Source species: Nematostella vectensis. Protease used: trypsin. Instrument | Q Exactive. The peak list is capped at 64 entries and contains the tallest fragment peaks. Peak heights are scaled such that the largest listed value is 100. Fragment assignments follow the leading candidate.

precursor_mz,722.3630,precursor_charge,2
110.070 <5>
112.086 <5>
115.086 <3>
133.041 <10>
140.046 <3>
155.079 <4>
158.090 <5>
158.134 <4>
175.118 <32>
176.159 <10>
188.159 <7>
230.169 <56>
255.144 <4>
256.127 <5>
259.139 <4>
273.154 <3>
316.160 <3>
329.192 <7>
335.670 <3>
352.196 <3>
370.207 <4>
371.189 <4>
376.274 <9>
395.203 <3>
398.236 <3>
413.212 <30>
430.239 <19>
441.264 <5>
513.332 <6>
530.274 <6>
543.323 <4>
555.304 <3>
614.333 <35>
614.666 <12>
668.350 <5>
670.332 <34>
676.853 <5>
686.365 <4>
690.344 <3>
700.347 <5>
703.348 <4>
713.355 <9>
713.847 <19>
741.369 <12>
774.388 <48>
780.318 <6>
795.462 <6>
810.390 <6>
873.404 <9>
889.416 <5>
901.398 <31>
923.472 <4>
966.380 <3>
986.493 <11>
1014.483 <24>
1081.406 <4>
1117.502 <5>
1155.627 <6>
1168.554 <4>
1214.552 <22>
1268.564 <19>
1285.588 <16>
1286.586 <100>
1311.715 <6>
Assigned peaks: 175.118 -> y1 | 430.239 -> y4 | 543.323 -> y5 | 703.348 -> y6 | 774.388 -> y7 | 889.416 -> y8 | 1117.502 -> y10 | 441.264 -> b2 | 555.304 -> b3 | 670.332 -> b4 | 741.369 -> b5 | 901.398 -> b6 | 1014.483 -> b7 | 1168.554 -> b9 | 158.090 -> y1-17 | 259.139 -> y2-17 | 316.160 -> y3-17 | 413.212 -> y4-17 | 873.404 -> a6 | 986.493 -> a7 | 713.355 -> parent-18^2+ | 713.847 -> parent-17^2+ | 256.127 -> PGT internal | 112.086 -> imm(R-17) | 133.041 -> imm(C(cam)) | 230.169 -> whole tag
Ranking:
1) [+229.1629]-PNNDAC[+57.0215]LPGTR	0.99
Modified residues: a TMT 6/10/11-plex tag on the N-terminus and carbamidomethylation on C6
Theoretical neutral mass: 1442.7139 Da
Mass error: -1.7 ppm
Share of listed intensity explained: 52%
Bond coverage: 9 of 10
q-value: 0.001
Taxon: Nematostella vectensis
Neutral mass: 1442.711 Da
Order taken from the database: P8-G9